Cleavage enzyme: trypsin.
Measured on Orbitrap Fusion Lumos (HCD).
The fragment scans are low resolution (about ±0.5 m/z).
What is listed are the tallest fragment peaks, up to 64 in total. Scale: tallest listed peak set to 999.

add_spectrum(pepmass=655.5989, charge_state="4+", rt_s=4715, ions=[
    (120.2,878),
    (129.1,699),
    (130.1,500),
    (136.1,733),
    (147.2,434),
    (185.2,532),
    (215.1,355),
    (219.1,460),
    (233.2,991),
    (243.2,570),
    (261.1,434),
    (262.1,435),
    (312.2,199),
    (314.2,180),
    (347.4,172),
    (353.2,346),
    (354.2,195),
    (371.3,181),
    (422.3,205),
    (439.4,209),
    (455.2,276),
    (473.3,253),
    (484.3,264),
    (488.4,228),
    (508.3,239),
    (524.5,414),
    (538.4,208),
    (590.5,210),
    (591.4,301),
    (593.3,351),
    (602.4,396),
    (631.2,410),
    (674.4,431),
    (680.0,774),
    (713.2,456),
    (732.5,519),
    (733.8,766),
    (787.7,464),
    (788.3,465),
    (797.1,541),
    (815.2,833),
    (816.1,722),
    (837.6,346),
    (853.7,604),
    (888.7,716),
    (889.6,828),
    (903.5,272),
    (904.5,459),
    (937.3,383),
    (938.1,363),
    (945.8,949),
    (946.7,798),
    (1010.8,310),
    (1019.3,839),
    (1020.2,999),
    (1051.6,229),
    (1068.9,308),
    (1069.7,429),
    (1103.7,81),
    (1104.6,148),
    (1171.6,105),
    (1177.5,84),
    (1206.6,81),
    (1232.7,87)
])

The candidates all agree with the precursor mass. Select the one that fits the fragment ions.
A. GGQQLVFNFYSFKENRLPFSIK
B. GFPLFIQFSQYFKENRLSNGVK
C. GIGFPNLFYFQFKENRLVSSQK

(A)

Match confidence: secure, 99%
Annotation:
945.8	y15++
120.2	imm F
1019.3	y16++
815.2	y13++
680.0	y16+++
733.8	y12++
136.1	imm Y
888.7	y14++
129.1	y1-H2O
243.2	b3
787.7	b20+++
147.2	y1
215.1	a3
1068.9	y17++
591.4	y5
484.3	b5
371.3	b4
347.4	y3
1171.6	b20-H2O++
1103.7	y9